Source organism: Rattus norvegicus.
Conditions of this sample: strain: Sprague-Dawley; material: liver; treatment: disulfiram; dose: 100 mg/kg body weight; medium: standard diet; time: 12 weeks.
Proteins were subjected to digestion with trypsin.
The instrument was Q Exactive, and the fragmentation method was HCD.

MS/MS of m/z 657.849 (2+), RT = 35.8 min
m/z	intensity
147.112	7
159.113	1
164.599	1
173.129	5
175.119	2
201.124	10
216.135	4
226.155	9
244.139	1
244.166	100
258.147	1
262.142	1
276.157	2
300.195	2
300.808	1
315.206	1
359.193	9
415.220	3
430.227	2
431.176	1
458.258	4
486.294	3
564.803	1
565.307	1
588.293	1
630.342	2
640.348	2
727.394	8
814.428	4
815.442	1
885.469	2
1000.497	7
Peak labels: y1 at 147.112, a2 at 159.113, y2-H2O at 258.147, y2 at 276.157, b3 at 315.206, b4 at 430.227, y4 at 486.294, y11^2 at 564.803, y11^2 iso1 at 565.307, b6 at 588.293, y6 at 630.342, y7 at 727.394, y8 at 814.428, y9 at 885.469, y10 at 1000.497
Proposed peptide: VSKDASPGSPLEK
Confidence in the match: 0.99
Modifications: none
Cleavages seen: 9 of 12
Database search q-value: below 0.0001
Order not shown by the fragments: V1-S2, G8-S9, P10-L11